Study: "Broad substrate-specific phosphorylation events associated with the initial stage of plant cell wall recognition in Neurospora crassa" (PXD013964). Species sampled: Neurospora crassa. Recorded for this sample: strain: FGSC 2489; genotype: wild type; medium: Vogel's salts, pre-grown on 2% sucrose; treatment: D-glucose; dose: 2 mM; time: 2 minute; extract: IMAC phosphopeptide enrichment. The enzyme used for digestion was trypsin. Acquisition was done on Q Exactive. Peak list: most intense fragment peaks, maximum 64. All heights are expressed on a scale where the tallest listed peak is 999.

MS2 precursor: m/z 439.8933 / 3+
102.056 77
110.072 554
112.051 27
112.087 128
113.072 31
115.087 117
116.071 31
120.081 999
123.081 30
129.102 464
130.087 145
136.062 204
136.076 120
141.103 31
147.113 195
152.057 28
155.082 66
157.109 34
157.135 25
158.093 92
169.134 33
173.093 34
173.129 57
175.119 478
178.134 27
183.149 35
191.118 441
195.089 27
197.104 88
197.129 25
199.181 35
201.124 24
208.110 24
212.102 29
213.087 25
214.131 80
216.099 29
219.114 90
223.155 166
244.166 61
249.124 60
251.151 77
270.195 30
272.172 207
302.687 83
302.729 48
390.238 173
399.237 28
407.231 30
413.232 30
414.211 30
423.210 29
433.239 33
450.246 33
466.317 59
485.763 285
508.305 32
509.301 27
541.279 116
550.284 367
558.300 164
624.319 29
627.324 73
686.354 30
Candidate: AFEAGRQPANTR
Posterior probability: 99%
Mods: none
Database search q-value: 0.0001
Source protein: 40S ribosomal protein S8 (NCU08500, V5IPM8)
Annotated peaks: immonium E = 102.056; immonium R-NH3 = 112.087; immonium F = 120.081; y1-H2O = 157.109; y1-NH3 = 158.093; y1 = 175.119; a2 = 191.118; int GR = 214.131; int NT = 216.099; b2 = 219.114; int EAGR = 414.211; y8²⁺ = 450.246; y9²⁺ = 485.763; y5-NH3 = 541.279; y10²⁺ = 550.284; y5 = 558.300; y6 = 686.354